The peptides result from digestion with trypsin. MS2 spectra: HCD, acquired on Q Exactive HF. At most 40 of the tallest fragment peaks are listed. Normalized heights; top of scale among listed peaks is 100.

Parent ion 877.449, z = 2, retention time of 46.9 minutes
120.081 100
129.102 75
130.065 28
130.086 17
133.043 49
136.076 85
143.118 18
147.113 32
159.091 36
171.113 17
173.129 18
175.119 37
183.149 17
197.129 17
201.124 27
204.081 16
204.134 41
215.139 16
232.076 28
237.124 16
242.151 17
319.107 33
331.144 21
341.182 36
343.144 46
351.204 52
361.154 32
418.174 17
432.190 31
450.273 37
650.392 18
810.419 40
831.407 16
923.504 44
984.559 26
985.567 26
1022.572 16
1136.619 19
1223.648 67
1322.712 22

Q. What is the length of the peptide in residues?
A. 16 residues long.

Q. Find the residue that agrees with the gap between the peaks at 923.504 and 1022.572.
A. A difference of 99.068 is observed; it matches valine (V), residue mass 99.068.

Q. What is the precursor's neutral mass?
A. 1752.883 Da, calculated as (m/z − 1.00728) × 2.

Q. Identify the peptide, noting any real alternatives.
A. LSC[+57.0215]AVSNVIC[+57.0215]SIVFGK
Confidence: high

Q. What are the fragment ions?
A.
imm(F): 120.081
y1-H2O+: 129.102
y1-NH3+: 130.086
imm(C(cam)): 133.043
int. AV-CO: 143.118
y1+: 147.113
int. AV: 171.113
a2+: 173.129
b2+: 201.124
int. C[+57.0215]A-CO: 204.081
y2+: 204.134
int. C[+57.0215]A: 232.076
int. SC[+57.0215]A: 319.107
int. C[+57.0215]AV: 331.144
b3-H2O+: 343.144
y3+: 351.204
b3+: 361.154
int. SC[+57.0215]AV: 418.174
b4+: 432.190
y4+: 450.273
y6+: 650.392
y7+: 810.419
b8+: 831.407
y8+: 923.504
y9+: 1022.572
y10+: 1136.619
y11+: 1223.648
y12+: 1322.712

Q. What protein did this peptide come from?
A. unspecific monooxygenase (CYP2C45, Q8QFT4), residues 174 to 189; number of other genes with the same peptide: 2.

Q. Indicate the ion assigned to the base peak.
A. Ion imm(F) is the peak at m/z 120.081: the immonium ion of phenylalanine.

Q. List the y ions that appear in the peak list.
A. y1, y2, y3, y4, y6, y7, y8, y9, y10, y11 and y12.